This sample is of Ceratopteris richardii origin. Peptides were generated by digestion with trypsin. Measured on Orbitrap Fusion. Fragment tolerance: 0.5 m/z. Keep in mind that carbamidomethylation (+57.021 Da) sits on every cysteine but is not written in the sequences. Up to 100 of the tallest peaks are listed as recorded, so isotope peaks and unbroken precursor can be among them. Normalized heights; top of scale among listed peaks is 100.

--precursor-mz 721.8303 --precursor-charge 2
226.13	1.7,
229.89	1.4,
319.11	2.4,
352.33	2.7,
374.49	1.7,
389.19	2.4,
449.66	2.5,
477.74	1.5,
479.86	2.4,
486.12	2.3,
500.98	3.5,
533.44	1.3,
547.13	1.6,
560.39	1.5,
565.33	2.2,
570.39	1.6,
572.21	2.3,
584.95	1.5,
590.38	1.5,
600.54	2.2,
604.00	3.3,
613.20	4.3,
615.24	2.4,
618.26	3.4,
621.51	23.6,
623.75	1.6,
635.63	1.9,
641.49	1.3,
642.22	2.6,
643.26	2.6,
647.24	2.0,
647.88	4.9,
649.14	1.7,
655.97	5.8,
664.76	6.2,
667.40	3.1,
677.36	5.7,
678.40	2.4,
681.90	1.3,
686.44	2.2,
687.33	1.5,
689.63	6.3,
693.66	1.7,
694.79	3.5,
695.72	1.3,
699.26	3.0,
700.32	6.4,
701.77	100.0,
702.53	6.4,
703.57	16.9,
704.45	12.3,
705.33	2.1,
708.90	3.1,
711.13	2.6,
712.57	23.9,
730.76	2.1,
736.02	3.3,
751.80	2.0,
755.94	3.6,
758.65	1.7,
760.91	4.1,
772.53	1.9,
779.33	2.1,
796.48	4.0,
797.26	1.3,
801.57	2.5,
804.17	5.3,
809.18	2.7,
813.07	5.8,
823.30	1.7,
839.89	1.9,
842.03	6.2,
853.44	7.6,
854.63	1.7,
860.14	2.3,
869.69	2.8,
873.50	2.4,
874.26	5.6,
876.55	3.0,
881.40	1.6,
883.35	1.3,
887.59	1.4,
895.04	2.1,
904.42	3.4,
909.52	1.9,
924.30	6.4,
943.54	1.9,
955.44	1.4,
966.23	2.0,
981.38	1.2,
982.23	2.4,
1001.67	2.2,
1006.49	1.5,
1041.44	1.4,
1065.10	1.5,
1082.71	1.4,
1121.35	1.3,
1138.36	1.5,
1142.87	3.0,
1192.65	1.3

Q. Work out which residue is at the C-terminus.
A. It is lysine (K).

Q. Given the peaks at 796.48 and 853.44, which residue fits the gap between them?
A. The gap equals 56.96 and corresponds to glycine (G), which has a residue mass of 57.02.

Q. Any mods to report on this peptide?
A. No modifications to list.

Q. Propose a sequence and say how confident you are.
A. GGSPYGAGTFAGDGTK - confident, 99%

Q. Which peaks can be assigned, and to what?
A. 796.48 = y(8) | 853.44 = y(9) | 621.51 = y(13)++ | 647.24 = b(8) | 677.36 = y(7)-H2O | 779.33 = y(8)-NH3 | 572.21 = b(7)-H2O | 712.57 = prec-H2O++ | 854.63 = y(9) isotope

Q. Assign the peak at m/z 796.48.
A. The ion at m/z 796.48 is y(8), corresponding to the last 8 residues (TFAGDGTK), charge 1+.

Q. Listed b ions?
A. b8.